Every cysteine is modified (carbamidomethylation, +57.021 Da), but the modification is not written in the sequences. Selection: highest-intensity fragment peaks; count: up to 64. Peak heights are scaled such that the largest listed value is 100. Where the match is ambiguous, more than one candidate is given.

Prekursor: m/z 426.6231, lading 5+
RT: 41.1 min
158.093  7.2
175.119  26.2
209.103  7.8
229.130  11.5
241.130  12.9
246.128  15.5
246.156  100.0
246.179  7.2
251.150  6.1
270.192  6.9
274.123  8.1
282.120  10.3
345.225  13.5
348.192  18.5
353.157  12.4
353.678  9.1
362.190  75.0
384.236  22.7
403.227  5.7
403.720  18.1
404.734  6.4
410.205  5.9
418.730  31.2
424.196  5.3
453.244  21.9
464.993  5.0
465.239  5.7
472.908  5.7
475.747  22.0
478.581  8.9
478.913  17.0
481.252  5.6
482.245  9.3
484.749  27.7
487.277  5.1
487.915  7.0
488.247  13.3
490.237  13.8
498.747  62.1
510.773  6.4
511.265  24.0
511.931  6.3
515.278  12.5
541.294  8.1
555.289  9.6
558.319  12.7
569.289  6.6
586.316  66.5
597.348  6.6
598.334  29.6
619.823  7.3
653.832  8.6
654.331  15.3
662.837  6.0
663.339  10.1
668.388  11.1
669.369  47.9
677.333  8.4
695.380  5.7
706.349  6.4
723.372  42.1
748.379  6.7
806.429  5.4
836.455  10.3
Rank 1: unknown
Measured neutral mass: 2128.079 Da

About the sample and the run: organism=Mus musculus. Peptides were generated by digestion with trypsin. Fragment spectra were generated by HCD and measured on Orbitrap Fusion Lumos.